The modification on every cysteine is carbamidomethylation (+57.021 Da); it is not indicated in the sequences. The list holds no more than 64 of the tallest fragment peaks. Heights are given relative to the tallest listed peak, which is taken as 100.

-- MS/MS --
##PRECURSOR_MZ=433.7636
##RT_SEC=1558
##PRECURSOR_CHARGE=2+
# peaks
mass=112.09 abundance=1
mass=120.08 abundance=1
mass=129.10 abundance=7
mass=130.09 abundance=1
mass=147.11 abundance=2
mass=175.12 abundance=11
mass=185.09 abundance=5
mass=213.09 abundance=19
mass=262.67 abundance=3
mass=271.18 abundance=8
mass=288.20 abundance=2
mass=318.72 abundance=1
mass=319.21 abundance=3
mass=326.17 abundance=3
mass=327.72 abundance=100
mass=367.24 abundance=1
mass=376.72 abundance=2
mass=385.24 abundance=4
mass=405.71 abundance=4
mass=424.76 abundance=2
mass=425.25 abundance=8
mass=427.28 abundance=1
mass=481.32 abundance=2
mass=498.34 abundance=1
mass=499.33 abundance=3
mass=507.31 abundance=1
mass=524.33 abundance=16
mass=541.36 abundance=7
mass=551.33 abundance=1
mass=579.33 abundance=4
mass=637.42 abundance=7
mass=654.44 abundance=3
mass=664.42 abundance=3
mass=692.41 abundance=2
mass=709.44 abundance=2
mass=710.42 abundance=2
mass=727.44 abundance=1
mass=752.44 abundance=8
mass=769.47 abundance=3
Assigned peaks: 112.09 (immonium R-NH3); 175.12 (y1+); 185.09 (a2+); 213.09 (b2+); 262.67 (y4-NH3++); 271.18 (y4++); 288.20 (y2+); 319.21 (y5-NH3++); 326.17 (b3+); 327.72 (y5++); 367.24 (internal LPR); 376.72 (y6-NH3++); 385.24 (y6++); 424.76 (precursor-H2O++); 425.25 (precursor-NH3++); 427.28 (y3-NH3+); 524.33 (y4-NH3+); 541.36 (y4+); 551.33 (a5+); 579.33 (b5+); 637.42 (y5-NH3+); 654.44 (y5+); 664.42 (a6+); 692.41 (b6+); 752.44 (y6-NH3+); 769.47 (y6+)
Best match: PDLPRIR, probability 95%
Molecular formula: C38H67N13O10
Precursor error: -0.9 ppm
Share of listed intensity explained: 89%
Residues the ladder does not order: P4-R5

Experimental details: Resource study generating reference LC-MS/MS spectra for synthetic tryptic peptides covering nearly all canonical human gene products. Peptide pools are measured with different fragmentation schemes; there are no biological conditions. Recorded for this sample: run type: standard. Peptides were fragmented with HCD. No biological sample was used; the peptides were synthesised.